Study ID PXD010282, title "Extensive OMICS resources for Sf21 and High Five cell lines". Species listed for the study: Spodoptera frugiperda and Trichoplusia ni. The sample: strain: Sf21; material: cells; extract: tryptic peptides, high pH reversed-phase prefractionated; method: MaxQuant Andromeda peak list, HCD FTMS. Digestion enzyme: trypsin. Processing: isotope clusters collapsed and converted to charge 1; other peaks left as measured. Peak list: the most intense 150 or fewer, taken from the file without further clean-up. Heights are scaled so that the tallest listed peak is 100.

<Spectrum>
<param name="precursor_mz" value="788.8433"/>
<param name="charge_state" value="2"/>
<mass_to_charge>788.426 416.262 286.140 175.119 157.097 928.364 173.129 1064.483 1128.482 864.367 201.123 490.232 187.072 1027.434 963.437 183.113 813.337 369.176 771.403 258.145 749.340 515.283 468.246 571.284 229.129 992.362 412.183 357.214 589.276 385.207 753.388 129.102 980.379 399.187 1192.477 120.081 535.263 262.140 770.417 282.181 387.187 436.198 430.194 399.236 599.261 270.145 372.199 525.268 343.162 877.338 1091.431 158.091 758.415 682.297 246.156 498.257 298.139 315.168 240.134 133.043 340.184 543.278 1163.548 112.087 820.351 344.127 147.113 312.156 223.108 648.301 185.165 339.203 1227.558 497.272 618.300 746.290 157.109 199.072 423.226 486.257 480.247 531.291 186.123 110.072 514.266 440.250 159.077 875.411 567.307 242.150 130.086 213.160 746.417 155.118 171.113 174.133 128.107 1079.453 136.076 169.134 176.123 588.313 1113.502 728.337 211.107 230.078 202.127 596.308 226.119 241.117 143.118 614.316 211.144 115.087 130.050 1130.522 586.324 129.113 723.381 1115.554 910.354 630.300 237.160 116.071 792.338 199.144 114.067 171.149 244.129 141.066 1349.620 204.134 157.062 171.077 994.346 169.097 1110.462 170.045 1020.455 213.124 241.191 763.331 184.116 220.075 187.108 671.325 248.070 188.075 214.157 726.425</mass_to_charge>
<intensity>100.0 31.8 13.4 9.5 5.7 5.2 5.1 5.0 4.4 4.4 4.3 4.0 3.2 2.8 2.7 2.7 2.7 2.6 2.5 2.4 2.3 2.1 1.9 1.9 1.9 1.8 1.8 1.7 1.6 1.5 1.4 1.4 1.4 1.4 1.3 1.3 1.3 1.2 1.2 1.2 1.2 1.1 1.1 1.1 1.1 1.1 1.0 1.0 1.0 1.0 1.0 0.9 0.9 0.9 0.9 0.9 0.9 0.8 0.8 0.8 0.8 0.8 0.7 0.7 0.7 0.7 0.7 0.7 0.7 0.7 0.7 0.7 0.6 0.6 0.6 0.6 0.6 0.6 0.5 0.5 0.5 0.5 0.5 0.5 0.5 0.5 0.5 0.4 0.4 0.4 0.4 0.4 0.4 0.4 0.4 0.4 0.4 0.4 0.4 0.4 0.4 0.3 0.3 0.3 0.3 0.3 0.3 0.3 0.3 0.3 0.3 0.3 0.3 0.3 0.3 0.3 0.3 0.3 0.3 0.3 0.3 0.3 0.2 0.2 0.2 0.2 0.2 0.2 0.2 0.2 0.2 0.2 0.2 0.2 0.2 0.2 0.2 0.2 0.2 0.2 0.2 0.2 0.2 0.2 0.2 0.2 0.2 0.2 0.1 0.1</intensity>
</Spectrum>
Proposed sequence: VGEVTVDMM(+15.99)YGGM(+15.99)R
Reliability: fairly confident
Alternatives: VGEVTVDM(+15.99)MYGGM(+15.99)R (doubtful)
The fragments leave the site open.
Calculated monoisotopic mass: 1575.6731 Da
Share of listed intensity explained: 23%
Cleavages seen: 10 of 13
Neutral mass: 1575.672 Da
Stretches of unproven order: V1-G2, G11-M13
Ions assigned (top candidate): 175.119 is y1 | 436.198 is y4 | 599.261 is y5 | 746.290 is y6 | 877.338 is y7 | 992.362 is y8 | 1091.431 is y9 | 1192.477 is y10 | 157.097 is b2 | 286.140 is b3 | 385.207 is b4 | 486.257 is b5 | 157.109 is y1-H2O | 158.091 is y1-NH3 | 372.199 is y4-CH4SO | 535.263 is y5-CH4SO | 682.297 is y6-CH4SO | 813.337 is y7-CH4SO | 928.364 is y8-CH4SO | 1027.434 is y9-CH4SO | 1128.482 is y10-CH4SO | 1227.558 is y11-CH4SO | 468.246 is b5-H2O | 129.102 is a2 | 258.145 is a3 | 357.214 is a4 | 387.187 is GEVT internal | 112.087 is Imm-R-NH3 | 129.113 is Imm-R | 136.076 is Imm-Y | 176.123 is y1 isotope